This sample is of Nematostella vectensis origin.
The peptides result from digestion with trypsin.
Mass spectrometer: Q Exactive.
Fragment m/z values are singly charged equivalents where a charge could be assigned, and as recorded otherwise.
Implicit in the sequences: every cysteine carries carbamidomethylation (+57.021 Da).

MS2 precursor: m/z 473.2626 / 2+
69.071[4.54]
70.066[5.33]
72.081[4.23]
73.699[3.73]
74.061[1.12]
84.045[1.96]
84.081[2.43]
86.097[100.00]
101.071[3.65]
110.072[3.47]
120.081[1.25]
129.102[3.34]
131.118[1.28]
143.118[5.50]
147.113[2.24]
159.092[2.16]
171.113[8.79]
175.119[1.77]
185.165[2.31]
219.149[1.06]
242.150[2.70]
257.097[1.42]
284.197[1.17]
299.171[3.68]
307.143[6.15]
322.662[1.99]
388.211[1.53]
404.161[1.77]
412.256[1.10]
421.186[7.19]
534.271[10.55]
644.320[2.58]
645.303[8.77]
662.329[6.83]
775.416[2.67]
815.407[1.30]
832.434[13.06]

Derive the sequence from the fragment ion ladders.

A neutral mass of 944.511 Da follows from the precursor at m/z 473.2626 with charge 2+.

y series | from C-terminus | start H2O + H+ (19.018):
y1 147.113: +128.095 = K
y2 307.143: +160.030 = C(+57.02)
y3 421.186: +114.043 = N
y4 534.271: +113.085 = L/I
y5 662.329: +128.058 = Q
y6 775.416: +113.087 = L/I
y7 832.434: +57.018 = G
MH+ exceeds the last y ion by 113.08, corresponding to L/I

b-ion series, N-terminus onward, starting at 1.007 (a proton):
b2 171.113: +170.106 = a gap, perhaps A + V, or G + L/I
b3 284.197: +113.084 = L/I
b4 412.256: +128.059 = Q

The spectrum matches IGIQLNCK, whose calculated mass is 944.511 Da. These steps cannot tell L from I.

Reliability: 0.99
Peak labels: imm L/I 86.097, y7 832.434, y4 534.271, b2 171.113, y5-NH3 645.303, y3 421.186, y5 662.329, y2 307.143, a2 143.118, internal-GIQ 299.171, imm Q 101.071, y1-H2O 129.102, internal-IQ 242.150, y6 775.416, imm K-NH3 84.081, y1 147.113, imm Q-NH3 84.045, y3-NH3 404.161, y6²⁺ 388.211, y7-NH3 815.407, b3 284.197, b4 412.256